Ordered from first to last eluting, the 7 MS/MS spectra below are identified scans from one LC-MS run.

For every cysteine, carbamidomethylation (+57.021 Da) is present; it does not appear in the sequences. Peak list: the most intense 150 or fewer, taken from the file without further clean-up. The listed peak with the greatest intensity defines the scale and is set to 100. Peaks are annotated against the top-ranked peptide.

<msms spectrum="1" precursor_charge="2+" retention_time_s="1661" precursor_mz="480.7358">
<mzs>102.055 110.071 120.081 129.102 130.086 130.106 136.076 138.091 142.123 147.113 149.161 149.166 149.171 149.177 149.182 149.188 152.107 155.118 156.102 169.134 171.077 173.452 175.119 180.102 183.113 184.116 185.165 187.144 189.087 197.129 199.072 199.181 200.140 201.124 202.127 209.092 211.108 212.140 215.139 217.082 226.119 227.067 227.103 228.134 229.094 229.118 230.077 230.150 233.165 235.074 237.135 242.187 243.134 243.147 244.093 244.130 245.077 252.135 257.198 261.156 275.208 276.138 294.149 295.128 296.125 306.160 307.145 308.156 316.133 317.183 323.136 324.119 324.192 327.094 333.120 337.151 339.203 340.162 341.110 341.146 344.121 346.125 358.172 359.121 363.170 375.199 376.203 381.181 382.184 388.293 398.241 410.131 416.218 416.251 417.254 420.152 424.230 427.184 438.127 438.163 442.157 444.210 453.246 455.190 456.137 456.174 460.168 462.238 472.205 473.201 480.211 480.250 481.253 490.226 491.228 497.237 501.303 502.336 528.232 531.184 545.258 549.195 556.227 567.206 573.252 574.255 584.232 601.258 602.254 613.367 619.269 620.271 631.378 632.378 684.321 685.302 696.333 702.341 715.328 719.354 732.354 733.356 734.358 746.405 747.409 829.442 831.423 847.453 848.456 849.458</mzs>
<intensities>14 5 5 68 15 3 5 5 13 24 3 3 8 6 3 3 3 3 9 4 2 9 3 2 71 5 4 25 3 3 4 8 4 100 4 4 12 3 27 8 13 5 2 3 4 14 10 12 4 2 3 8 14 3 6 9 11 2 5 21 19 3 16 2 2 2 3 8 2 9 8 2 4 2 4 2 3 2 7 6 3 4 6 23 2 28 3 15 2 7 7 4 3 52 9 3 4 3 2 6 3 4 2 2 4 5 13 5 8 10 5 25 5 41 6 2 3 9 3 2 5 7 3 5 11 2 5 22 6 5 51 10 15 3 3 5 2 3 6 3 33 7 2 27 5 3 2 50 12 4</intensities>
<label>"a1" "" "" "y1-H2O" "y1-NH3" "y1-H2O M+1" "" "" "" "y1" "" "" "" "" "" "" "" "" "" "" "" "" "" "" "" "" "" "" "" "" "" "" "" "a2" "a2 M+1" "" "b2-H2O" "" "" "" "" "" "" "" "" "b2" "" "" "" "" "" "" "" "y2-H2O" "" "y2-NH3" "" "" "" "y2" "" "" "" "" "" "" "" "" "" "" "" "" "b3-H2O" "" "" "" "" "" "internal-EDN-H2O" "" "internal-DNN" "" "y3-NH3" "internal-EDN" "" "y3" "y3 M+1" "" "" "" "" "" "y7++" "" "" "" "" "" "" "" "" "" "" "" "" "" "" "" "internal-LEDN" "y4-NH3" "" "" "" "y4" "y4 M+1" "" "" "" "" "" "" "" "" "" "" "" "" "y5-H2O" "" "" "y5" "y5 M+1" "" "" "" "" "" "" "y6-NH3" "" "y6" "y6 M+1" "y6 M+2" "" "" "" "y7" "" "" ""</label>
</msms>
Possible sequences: {"EVLEDNNK": 0.99}
Modifications: none
Calculated mass: 959.4560 Da
Matched intensity: 39%
Cleavages seen: 7 of 7
Species: Fusobacterium nucleatum
Stretches of unproven order: none
Probably mixed in: ITDENLKK, 2+, precursor 480.77. Ions: b2 215.139, y2 275.208, y3 388.293, y4 502.336, b5 573.252, y5 631.378, y6 746.405, y7 847.453

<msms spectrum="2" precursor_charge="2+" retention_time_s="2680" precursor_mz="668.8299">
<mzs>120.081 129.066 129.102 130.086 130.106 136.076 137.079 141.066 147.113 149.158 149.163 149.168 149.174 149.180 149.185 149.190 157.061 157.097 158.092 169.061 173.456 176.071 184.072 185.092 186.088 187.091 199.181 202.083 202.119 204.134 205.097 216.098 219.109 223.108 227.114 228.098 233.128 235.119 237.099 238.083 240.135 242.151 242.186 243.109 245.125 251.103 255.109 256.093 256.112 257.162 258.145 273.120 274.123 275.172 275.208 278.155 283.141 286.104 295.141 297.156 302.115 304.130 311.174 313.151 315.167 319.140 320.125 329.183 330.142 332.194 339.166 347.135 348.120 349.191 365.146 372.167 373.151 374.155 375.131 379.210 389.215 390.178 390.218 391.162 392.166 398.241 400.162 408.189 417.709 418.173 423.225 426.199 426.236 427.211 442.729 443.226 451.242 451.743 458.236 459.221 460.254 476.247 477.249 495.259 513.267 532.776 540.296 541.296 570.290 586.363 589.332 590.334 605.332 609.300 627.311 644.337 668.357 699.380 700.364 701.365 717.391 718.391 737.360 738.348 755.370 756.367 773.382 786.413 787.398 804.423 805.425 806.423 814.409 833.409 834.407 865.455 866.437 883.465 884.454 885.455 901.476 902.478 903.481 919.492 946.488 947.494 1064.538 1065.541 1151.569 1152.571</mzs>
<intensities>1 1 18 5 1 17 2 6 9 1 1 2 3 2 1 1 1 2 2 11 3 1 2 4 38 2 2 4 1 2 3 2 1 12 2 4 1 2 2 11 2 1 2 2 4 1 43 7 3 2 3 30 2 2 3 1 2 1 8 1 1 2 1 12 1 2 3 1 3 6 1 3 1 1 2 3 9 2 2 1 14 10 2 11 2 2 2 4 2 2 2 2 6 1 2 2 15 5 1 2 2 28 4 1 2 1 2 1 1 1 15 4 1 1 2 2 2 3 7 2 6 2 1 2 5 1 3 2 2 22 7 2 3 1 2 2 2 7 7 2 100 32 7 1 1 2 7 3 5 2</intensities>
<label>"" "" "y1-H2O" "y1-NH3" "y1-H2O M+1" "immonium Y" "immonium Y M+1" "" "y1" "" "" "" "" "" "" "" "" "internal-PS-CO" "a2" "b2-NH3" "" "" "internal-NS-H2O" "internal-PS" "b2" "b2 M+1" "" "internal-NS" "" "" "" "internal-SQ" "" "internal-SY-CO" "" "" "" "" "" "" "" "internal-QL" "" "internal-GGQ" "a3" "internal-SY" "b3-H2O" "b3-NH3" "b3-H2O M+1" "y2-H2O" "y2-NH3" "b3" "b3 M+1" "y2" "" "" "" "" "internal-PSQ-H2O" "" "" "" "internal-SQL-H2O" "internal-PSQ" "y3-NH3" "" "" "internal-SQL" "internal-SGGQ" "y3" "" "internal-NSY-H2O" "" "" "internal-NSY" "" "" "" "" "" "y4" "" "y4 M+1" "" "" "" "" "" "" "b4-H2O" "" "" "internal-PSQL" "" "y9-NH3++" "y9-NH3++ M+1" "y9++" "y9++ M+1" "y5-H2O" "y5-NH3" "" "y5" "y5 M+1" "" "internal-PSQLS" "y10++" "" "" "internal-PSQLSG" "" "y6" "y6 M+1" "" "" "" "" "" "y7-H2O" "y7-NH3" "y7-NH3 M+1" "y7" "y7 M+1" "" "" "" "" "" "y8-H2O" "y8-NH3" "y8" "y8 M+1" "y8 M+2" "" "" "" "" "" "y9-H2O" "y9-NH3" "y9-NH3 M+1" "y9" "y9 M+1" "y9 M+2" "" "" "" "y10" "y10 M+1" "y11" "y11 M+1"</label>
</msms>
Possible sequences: {"ANSYPSQLSGGQK": 0.99}
Modifications: none
Calculated mass: 1335.6419 Da
Matched intensity: 77%
Cleavages seen: 11 of 12
Species: Fusobacterium nucleatum
Stretches of unproven order: A1-N2

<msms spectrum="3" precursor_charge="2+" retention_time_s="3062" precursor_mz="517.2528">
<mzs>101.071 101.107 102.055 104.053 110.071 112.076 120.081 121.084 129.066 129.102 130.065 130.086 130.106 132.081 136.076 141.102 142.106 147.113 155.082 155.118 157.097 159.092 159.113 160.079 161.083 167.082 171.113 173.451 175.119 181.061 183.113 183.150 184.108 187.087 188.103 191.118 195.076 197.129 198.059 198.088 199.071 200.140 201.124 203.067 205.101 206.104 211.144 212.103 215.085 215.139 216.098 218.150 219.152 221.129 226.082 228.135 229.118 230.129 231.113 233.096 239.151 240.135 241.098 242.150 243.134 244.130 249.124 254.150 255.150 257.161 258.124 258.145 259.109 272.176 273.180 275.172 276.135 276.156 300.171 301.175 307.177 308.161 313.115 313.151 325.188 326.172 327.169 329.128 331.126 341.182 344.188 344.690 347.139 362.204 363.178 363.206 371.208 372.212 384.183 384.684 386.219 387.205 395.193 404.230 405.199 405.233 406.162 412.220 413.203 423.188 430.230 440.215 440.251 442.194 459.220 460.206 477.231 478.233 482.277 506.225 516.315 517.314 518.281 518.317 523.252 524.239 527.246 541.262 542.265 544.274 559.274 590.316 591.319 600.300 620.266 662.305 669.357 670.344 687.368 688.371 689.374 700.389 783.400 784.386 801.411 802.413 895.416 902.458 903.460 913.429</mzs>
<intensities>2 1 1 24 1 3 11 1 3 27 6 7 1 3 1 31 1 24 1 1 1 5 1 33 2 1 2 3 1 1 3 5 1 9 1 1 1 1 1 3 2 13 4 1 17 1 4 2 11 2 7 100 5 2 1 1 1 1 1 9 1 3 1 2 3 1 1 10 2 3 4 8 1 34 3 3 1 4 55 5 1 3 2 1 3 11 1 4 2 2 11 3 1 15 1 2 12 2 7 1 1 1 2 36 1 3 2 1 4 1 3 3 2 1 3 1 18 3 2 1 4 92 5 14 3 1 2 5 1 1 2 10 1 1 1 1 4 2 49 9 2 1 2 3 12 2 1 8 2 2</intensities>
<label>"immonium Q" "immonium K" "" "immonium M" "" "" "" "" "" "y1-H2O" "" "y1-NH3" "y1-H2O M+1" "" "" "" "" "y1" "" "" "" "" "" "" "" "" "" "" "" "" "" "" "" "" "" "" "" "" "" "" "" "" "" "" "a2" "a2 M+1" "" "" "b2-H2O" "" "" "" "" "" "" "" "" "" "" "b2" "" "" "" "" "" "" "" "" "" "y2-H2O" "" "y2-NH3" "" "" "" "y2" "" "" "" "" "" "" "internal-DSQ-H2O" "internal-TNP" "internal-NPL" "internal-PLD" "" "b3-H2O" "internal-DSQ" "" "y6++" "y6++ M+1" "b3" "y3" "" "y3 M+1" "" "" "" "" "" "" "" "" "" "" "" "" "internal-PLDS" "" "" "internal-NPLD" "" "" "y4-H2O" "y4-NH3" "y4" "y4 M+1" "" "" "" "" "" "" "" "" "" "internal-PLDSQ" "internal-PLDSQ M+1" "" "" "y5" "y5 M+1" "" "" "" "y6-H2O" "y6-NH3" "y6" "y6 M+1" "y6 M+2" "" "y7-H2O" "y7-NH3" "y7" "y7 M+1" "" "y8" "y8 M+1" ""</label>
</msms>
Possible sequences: {"MTNPLDSQK": 0.99}
Modifications: none
Calculated mass: 1032.4910 Da
Matched intensity: 34%
Cleavages seen: 8 of 8
Species: Fusobacterium nucleatum
Stretches of unproven order: none

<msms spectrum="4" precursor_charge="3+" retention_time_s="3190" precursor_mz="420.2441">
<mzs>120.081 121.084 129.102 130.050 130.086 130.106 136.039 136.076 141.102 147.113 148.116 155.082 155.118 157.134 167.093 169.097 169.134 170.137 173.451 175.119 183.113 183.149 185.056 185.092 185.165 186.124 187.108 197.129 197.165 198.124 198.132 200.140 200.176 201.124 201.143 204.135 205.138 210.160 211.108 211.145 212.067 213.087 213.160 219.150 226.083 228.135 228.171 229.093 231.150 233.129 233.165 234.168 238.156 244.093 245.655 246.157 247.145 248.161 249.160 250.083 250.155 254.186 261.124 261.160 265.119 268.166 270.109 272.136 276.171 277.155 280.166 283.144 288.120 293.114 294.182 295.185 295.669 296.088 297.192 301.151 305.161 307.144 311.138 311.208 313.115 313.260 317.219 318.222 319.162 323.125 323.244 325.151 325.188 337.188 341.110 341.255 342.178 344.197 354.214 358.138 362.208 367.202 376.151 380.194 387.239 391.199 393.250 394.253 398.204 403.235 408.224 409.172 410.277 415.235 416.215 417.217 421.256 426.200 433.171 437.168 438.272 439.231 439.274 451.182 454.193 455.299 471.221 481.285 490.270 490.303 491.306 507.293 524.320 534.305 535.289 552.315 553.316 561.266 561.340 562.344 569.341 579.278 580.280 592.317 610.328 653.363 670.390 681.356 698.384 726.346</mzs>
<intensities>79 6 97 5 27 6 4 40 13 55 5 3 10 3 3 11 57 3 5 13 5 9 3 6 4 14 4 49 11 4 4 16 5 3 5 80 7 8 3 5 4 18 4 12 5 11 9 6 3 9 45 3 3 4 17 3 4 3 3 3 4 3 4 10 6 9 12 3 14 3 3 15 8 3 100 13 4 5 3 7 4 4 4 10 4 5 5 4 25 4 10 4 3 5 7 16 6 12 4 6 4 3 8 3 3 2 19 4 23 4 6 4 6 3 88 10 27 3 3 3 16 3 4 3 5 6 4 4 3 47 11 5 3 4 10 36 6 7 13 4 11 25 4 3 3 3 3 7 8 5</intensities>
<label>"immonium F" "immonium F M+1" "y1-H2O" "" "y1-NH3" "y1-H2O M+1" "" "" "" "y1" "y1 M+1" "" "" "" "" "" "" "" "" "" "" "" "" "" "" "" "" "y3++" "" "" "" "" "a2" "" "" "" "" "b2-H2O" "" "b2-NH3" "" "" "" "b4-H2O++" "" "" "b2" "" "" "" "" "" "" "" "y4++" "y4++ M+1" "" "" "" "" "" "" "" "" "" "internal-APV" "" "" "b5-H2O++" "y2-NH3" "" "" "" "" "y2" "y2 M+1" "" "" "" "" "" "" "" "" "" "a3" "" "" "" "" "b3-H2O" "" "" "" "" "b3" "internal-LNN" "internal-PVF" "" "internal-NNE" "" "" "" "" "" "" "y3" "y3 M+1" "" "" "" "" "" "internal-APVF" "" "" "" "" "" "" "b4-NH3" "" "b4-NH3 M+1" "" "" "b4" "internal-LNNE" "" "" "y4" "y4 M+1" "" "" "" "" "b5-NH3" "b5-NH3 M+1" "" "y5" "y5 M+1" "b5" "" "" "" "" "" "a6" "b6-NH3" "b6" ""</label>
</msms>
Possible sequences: {"KVLNNEAPVFK": 0.99}
Modifications: none
Calculated mass: 1257.7081 Da
Matched intensity: 45%
Cleavages seen: 9 of 10
Species: Fusobacterium nucleatum
Stretches of unproven order: K1-V2

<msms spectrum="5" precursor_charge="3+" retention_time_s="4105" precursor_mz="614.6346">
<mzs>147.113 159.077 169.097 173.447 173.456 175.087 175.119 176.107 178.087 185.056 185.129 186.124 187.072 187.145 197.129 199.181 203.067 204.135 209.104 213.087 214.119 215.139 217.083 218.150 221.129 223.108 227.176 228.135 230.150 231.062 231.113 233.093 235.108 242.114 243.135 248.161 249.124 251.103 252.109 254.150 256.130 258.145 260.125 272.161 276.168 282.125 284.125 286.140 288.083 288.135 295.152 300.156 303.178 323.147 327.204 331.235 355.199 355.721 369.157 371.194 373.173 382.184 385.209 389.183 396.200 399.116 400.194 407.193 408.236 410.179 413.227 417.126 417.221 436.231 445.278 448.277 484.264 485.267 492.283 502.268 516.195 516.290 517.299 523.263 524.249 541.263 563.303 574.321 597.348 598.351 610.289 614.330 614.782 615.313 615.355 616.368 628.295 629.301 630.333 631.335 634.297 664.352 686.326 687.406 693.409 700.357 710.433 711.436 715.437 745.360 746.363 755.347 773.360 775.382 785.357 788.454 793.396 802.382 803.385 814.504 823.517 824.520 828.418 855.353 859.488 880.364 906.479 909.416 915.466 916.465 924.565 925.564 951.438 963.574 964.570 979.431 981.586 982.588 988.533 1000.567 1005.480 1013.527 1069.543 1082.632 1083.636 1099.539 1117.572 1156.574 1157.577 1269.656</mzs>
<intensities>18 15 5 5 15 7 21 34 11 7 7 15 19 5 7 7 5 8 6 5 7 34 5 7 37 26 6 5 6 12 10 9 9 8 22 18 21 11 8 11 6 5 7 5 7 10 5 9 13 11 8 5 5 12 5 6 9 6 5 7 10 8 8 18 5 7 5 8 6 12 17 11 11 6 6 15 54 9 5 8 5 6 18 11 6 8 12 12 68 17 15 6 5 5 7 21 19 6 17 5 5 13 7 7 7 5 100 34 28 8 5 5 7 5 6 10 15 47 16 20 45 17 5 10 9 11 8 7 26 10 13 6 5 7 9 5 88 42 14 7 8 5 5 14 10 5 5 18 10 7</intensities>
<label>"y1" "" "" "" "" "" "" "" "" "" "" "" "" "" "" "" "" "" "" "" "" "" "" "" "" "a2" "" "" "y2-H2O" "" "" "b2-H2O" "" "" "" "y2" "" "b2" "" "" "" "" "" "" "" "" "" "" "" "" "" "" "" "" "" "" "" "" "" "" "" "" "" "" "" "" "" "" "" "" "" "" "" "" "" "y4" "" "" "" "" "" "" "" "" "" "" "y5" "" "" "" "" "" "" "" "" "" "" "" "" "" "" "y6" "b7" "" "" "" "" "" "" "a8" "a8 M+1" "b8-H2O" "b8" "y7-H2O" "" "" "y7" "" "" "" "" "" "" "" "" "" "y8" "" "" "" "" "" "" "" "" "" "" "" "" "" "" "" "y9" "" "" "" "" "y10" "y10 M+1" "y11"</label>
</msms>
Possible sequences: {"YSAGGHISYIETDSLTK": 0.90}
Modifications: none
Calculated mass: 1840.8843 Da
Matched intensity: 12%
Cleavages seen: 11 of 16
Species: Fusobacterium nucleatum
Stretches of unproven order: Y1-S2, A3-H6, S14-L15

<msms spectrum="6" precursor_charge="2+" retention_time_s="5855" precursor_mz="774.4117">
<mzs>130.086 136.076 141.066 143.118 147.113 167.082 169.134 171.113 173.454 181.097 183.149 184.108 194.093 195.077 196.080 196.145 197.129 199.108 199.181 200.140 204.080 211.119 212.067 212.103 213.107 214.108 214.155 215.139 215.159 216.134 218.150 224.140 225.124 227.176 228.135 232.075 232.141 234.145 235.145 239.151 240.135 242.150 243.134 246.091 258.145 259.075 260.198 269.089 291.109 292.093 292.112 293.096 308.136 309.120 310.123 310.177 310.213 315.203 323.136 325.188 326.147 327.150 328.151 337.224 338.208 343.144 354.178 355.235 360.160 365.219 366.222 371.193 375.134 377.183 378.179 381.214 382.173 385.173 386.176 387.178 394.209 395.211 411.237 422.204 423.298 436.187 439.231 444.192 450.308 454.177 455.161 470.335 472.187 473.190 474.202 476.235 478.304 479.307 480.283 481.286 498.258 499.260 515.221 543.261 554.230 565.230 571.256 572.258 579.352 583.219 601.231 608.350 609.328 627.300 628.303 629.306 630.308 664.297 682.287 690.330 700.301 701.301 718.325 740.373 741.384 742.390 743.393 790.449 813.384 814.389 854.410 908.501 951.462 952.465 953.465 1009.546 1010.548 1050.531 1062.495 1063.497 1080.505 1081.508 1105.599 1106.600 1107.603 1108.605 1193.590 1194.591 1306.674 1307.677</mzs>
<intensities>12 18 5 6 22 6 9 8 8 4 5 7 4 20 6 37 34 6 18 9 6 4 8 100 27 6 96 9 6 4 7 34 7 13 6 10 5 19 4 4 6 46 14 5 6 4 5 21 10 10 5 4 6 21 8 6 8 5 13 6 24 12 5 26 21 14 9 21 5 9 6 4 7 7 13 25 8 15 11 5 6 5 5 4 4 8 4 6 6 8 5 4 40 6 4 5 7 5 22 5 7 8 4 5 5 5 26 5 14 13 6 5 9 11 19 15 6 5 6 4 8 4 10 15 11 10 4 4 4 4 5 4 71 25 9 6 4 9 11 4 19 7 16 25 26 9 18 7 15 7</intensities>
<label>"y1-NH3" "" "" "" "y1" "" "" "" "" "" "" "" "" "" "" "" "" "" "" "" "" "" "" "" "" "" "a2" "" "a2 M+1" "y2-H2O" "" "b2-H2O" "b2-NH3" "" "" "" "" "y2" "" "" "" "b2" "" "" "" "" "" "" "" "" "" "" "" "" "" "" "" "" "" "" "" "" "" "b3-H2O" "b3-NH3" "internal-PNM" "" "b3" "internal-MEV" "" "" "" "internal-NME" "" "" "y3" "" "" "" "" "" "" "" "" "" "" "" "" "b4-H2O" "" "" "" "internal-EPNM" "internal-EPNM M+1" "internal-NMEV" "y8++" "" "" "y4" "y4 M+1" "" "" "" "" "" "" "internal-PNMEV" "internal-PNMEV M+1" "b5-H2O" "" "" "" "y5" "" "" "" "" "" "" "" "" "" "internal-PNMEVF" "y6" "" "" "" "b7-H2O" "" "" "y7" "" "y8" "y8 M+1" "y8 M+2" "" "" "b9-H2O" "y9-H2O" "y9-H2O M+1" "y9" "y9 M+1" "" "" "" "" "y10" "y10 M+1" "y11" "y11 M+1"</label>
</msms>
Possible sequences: {"QIIIEPNMEVFSK": 0.99}
Modifications: none
Calculated mass: 1546.8065 Da
Matched intensity: 42%
Cleavages seen: 11 of 12
Species: Fusobacterium nucleatum
Stretches of unproven order: Q1-I2

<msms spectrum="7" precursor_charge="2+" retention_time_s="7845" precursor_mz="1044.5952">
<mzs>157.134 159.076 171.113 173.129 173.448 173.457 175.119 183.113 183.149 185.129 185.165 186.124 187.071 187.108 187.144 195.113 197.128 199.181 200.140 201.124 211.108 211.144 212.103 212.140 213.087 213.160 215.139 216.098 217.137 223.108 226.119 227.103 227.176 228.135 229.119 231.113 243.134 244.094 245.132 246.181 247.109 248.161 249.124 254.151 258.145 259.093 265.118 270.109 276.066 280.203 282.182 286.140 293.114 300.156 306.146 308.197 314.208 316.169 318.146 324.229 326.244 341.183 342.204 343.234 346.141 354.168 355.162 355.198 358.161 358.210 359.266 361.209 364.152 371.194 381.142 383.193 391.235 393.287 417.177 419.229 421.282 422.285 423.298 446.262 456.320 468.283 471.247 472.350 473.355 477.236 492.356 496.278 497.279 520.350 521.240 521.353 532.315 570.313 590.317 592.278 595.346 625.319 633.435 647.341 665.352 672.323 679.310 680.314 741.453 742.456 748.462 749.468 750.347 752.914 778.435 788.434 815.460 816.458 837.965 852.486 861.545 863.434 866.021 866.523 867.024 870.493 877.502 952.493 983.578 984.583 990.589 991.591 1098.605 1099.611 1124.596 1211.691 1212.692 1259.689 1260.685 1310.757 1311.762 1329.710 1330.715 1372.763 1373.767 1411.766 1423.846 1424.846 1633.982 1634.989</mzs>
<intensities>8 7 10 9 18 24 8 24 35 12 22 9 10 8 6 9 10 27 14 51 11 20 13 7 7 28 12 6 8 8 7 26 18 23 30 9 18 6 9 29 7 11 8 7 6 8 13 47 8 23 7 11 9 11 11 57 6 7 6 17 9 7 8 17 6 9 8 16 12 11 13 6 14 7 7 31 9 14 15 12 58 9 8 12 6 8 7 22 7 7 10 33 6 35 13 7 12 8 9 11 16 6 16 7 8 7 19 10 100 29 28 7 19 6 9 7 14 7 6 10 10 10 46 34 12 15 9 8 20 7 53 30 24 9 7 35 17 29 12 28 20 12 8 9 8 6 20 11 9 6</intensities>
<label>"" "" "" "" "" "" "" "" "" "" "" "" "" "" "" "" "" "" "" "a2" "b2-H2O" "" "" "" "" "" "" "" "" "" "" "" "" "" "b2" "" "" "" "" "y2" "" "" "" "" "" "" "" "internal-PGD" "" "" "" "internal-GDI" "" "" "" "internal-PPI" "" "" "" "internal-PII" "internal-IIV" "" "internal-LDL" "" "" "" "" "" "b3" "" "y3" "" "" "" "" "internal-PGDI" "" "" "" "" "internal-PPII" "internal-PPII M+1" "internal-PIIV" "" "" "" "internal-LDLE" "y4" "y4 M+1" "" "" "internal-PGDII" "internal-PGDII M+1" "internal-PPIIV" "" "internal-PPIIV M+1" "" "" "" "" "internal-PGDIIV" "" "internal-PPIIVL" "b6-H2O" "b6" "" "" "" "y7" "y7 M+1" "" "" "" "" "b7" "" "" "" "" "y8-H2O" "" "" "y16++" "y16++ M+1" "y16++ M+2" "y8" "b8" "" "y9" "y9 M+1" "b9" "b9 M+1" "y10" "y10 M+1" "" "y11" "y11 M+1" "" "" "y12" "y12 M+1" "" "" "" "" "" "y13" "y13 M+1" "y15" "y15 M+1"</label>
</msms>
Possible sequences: {"EVEPPIIVLDLEPGDIIVK": 0.99}
Modifications: none
Calculated mass: 2087.1766 Da
Matched intensity: 49%
Cleavages seen: 13 of 18
Species: Fusobacterium nucleatum
Stretches of unproven order: E1-V2, P5-I6, P13-D15, V18-K19
Probably mixed in: EYALLIGIDKEEYLDELEELASACDVK, 3+, precursor 1043.51. Ions: b2 293.114, y3 361.209, b3 364.152, b4 477.236, y4 521.240, b5 590.317, y5 592.278, y6 679.310, y7 750.347, y8 863.434

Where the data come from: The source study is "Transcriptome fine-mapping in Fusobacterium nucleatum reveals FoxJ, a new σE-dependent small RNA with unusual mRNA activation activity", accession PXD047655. The sample originates from Fusobacterium nucleatum subsp. nucleatum ATCC 23726. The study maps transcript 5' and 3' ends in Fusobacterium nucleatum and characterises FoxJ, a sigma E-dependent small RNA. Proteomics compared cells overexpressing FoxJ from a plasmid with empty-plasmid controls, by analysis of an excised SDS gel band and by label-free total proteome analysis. Experimental condition: strain: ATCC 23726; material: cells; genome: NZ_CP028109.1. Enzyme: trypsin. Instrument: Orbitrap Fusion, HCD.